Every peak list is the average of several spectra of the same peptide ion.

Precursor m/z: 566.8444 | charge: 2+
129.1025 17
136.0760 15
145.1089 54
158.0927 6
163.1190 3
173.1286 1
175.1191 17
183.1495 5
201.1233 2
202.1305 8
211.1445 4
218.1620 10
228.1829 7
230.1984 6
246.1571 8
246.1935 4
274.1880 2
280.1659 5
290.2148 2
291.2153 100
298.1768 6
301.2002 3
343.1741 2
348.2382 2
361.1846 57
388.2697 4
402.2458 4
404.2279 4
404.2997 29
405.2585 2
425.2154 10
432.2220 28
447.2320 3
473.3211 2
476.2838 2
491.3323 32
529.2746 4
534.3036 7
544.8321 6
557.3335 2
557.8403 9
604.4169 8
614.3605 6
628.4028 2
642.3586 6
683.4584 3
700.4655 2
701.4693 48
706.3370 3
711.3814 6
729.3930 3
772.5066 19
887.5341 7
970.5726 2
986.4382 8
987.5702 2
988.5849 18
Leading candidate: [+144.1021]-TDAPLSIK[+144.1021]
Reliability: 0.99
Other candidates: n/a
Modified residues: an iTRAQ 4-plex tag on the N-terminus and an iTRAQ 4-plex tag on K8
Stretches of unproven order: none
Identified fragments:
cleaved tag 145.1089
internal-LS-CO 173.1286
internal-PL-CO 183.1495
internal-LS 201.1233
internal-PL 211.1445
a1 218.1620
b1 246.1571
y1-NH3 274.1880
internal-PLS-H2O 280.1659
y1 291.2153
internal-PLS 298.1768
b2-H2O 343.1741
b2 361.1846
a3 404.2279
y2 404.2997
b3 432.2220
y3-H2O 473.3211
y3 491.3323
b4 529.2746
prec-H2O++ 557.8403
y4 604.4169
a5 614.3605
b5 642.3586
y5-H2O 683.4584
y5 701.4693
b6-H2O 711.3814
b6 729.3930
y6 772.5066
y7 887.5341

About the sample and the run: Species: Plasmodium falciparum. Ion dissociation was performed by HCD.